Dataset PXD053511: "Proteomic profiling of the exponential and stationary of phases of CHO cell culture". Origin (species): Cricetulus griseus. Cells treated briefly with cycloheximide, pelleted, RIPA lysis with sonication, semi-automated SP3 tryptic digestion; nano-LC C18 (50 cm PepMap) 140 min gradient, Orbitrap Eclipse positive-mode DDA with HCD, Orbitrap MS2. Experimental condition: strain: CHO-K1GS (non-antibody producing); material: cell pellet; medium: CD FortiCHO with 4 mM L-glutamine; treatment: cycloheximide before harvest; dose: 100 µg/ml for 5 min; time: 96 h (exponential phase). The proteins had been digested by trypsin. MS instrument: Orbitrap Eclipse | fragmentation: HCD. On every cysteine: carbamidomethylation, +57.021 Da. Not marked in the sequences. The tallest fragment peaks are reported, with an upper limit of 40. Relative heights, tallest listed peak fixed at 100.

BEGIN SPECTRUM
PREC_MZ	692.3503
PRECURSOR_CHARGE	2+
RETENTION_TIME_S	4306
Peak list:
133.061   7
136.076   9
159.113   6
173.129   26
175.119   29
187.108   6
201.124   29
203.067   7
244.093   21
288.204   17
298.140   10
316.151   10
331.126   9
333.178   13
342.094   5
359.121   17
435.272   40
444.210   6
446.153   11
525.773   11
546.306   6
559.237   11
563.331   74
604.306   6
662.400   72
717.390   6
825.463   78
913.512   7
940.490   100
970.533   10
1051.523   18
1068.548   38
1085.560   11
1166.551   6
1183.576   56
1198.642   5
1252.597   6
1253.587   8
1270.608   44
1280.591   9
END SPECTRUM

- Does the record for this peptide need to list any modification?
  No, nothing to report.

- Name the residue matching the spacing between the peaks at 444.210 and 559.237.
  Measured gap 115.027 versus residue mass 115.027: a match to aspartate (D).

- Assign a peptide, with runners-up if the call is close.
  1) LSDQDYVQFIR | confident

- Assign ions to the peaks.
  - 175.119: y_1
- 288.204: y_2
- 435.272: y_3
- 563.331: y_4
- 662.400: y_5
- 825.463: y_6
- 940.490: y_7
- 1068.548: y_8
- 1183.576: y_9
- 1270.608: y_10
- 201.124: b_2
- 316.151: b_3
- 444.210: b_4
- 559.237: b_5
- 546.306: y_4-NH3
- 1051.523: y_8-NH3
- 525.773: y_8-H2O^2
- 1166.551: y_9-NH3
- 1252.597: y_10-H2O
- 1253.587: y_10-NH3
- 298.140: b_3-H2O
- 173.129: a_2
- 203.067: int(SD)
- 244.093: int(DQ)
- 331.126: int(SDQ)
- 359.121: int(DQD)
- 446.153: int(SDQD)
- 136.076: imm Y

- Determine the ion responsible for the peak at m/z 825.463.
  For m/z 825.463, the assignment is y_6: the last 6 residues (YVQFIR), charge 1+.

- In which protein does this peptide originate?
  Small ribosomal subunit protein uS9m (Mrps9, G3H5N7), residues 207 to 217.

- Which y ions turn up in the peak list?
  y1, y2, y3, y4, y5, y6, y7, y8, y9 and y10.

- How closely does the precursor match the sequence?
  By calculation the m/z is 692.3488, which means an error of +2.2 ppm.